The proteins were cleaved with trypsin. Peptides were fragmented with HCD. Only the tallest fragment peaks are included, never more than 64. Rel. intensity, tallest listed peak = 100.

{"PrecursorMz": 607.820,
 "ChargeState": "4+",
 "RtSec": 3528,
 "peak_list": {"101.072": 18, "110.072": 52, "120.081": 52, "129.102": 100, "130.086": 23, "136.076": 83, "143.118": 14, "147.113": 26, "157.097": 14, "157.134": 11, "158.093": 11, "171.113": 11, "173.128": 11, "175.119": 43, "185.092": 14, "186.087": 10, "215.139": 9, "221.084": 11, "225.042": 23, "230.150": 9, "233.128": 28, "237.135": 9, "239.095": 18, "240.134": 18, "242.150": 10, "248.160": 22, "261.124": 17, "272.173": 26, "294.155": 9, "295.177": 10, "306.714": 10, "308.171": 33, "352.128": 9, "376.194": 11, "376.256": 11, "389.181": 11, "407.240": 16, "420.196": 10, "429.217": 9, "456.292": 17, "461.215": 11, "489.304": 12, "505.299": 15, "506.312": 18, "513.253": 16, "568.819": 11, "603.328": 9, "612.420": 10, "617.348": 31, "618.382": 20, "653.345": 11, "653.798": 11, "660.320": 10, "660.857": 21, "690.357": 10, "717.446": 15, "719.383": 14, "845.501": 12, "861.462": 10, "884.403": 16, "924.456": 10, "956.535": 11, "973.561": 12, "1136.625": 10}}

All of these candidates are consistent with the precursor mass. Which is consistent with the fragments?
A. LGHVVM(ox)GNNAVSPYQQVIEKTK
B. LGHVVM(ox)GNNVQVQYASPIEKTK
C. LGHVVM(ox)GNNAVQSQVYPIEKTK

The answer is A.

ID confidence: 0.99
What each peak is: 101.072 = immonium Q, 110.072 = immonium H, 129.102 = y(1)-H2O, 130.086 = y(1)-NH3, 136.076 = immonium Y, 143.118 = a(2), 147.113 = y(1), 157.097 = int SP-CO, 158.093 = int NA-CO, 171.113 = b(2), 185.092 = int SP, 186.087 = int NA, 230.150 = y(2)-H2O, 233.128 = int PY-CO, 237.135 = int HV, 248.160 = y(2), 261.124 = int PY, 294.155 = int GHV, 308.171 = b(3), 376.256 = y(3), 389.181 = int PYQ, 407.240 = b(4), 461.215 = b(9)-NH3^2+, 505.299 = y(4), 506.312 = b(5), 568.819 = y(9)^2+, 617.348 = y(10)^2+, 618.382 = y(5), 653.345 = b(6), 660.857 = y(11)^2+, 717.446 = y(6), 845.501 = y(7), 956.535 = y(8)-NH3, 973.561 = y(8), 1136.625 = y(9)